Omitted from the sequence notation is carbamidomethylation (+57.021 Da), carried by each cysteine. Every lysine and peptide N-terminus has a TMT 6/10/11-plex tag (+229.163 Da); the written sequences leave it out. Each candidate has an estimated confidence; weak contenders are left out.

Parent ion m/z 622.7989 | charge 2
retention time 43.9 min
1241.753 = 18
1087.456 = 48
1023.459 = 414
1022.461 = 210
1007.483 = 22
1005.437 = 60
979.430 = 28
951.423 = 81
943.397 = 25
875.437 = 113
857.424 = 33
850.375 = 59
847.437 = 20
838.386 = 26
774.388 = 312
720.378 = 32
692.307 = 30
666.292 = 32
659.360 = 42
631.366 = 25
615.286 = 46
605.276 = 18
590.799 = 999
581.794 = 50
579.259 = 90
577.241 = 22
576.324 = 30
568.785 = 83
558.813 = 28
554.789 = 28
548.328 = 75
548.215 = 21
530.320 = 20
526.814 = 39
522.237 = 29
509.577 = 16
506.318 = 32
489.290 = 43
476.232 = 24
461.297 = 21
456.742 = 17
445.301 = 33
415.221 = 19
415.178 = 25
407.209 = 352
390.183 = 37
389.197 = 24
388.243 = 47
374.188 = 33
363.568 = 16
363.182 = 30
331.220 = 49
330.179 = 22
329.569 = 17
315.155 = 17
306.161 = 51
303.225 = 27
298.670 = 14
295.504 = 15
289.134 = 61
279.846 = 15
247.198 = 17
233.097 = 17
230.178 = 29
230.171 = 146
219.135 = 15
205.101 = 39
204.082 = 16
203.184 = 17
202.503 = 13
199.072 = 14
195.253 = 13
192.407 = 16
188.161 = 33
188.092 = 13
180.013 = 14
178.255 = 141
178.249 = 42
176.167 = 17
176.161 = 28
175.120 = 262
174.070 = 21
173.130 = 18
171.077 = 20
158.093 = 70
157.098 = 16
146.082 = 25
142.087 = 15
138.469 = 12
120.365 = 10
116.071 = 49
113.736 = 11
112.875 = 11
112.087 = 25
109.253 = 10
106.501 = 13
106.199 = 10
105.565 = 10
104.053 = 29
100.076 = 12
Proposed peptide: TGTSM[+15.9949]DTMR
Chance of being right: 0.99
Runners-up: nothing close
Modified residues: oxidation on M5 | Molecular formula: C45[13C]4H86N13[15N]O19S2 | Theoretical neutral mass: 1243.5740 Da | Intensity explained: 54% | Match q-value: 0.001 | Source protein: Trigger factor 1 (tig1, Q24SJ8) | Organism: Desulfitobacterium hafniense
What each peak is:
| m/z | ion |
|---|---|
| 104.05 | imm M |
| 112.09 | imm R-NH3 |
| 158.09 | y1-NH3 |
| 175.12 | y1 |
| 230.17 | tag ion |
| 289.13 | y2-NH3 |
| 303.23 | a1 |
| 306.16 | y2 |
| 331.22 | b1 |
| 388.24 | b2 |
| 389.20 | y3-H2O |
| 390.18 | y3-NH3 |
| 407.21 | y3 |
| 461.30 | a3 |
| 489.29 | b3 |
| 522.24 | y4 |
| 548.33 | a4 |
| 576.32 | b4 |
| 590.80 | p-CH4SO++ |
| 605.28 | y5-CH4SO |
| 659.36 | b5-CH4SO |
| 692.31 | y6-CH4SO |
| 774.39 | b6-CH4SO |
| 838.39 | b6 |
| 850.38 | y8-CH4SO |
| 875.44 | b7-CH4SO |

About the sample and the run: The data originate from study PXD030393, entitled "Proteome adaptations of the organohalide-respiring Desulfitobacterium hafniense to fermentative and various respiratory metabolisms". Biological source: Desulfitobacterium hafniense DCB-2. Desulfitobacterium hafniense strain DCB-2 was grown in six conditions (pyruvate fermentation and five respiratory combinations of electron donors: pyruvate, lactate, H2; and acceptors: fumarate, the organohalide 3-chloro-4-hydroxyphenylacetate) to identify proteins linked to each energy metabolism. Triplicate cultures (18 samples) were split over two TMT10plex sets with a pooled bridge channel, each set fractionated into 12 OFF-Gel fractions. Sample details: strain: DCB-2; material: cells; extract: OFF-Gel peptide fraction; fraction: 07. Cleavage enzyme: trypsin. Instrument = Orbitrap Fusion Lumos; fragmentation = HCD.